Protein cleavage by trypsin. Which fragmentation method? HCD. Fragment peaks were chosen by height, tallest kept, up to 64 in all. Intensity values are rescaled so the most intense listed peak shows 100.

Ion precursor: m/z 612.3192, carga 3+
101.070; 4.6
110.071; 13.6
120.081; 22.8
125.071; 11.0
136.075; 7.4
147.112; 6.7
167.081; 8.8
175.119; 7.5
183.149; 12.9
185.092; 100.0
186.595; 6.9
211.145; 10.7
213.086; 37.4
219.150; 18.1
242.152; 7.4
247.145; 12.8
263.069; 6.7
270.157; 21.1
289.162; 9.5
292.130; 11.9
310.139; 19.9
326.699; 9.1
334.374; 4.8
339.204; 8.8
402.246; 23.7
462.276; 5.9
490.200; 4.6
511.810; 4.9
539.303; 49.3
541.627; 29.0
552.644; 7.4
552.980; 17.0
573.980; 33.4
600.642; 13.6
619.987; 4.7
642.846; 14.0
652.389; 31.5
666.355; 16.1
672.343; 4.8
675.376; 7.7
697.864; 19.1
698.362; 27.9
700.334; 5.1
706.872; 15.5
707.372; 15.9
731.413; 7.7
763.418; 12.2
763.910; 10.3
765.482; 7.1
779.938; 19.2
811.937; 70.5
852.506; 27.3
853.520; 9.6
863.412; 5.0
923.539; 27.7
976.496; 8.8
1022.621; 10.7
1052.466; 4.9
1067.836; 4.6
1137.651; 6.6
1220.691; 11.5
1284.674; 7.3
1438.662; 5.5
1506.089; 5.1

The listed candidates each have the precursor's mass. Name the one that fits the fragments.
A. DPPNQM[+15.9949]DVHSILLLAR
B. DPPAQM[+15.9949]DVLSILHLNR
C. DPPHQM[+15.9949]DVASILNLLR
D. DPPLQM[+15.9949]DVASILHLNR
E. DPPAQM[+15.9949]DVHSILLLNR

Answer: D
Matched ions (b and y): 5 for A, 13 for B, 5 for C, 21 for D and 7 for E.

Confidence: 0.99
Annotation:
175.119,y1
289.162,y2
402.246,y3
539.303,y4
270.157,y4++
652.389,y5
326.699,y5++
765.482,y6
852.506,y7
923.539,y8
462.276,y8++
1022.621,y9
511.810,y9++
1137.651,y10
1284.674,y11
642.846,y11++
706.872,y12++
763.418,y13++
811.937,y14++
541.627,y14+++
573.980,y15+++
213.086,b2
310.139,b3
697.864,y12-H2O++
698.362,y12-NH3++
731.413,y13-CH4SO++
779.938,y14-CH4SO++
292.130,b3-H2O
1052.466,b10-H2O
185.092,a2
183.149,internal PL-CO
211.145,internal PL
242.152,internal LQ
263.069,internal M[+15.9949]D
339.204,internal PLQ
490.200,internal QM[+15.9949]DV
700.334,internal PLQM[+15.9949]DV
101.070,imm(Q)
110.071,imm(H)
707.372,y12++ M+1